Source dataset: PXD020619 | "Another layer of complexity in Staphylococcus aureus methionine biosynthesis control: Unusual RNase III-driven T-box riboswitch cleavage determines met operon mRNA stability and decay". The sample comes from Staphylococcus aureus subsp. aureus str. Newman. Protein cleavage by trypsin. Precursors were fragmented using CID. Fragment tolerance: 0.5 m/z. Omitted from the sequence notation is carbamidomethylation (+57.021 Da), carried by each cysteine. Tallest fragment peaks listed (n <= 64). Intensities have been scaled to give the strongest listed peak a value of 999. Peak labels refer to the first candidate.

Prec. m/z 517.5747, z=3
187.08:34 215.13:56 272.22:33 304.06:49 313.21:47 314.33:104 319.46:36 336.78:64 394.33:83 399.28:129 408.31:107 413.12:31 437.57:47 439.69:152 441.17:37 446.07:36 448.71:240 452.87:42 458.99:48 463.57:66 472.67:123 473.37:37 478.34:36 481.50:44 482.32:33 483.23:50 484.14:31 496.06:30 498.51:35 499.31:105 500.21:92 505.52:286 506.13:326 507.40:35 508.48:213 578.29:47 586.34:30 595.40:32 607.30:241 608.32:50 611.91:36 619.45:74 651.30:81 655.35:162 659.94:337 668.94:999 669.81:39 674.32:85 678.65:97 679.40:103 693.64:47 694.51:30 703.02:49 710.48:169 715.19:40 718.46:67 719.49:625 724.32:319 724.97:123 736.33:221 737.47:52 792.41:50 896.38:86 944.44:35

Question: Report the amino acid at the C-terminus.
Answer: It is lysine (K).

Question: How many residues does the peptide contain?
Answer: A total of 13 residues.

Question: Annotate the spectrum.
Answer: 187.08 = a2, 215.13 = b2, 399.28 = b7-H2O++, 408.31 = b7++, 439.69 = y7-H2O++, 448.71 = y7++, 472.67 = b8++, 499.31 = b4, 506.13 = y4, 595.40 = y10++, 607.30 = y5, 608.32 = y5 13C, 655.35 = b6, 659.94 = y11-H2O++, 668.94 = y11++, 710.48 = y12-H2O++, 719.49 = y12++, 736.33 = y6, 737.47 = y6 13C, 896.38 = y7, 944.44 = b8

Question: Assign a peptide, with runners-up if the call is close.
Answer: LTFHGVCETCQAK
Match confidence: 99%

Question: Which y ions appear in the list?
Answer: y4, y5, y6, y7, y10, y11 and y12.

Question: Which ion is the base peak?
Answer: At m/z 668.94: y11++, corresponding to the last 11 residues (FHGVCETCQAK), charge 2+.

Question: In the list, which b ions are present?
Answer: b2, b4, b6, b7 and b8.

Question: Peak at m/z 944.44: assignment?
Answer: Ion b8 is the peak at m/z 944.44: the first 8 residues (LTFHGVCE), charge 1+.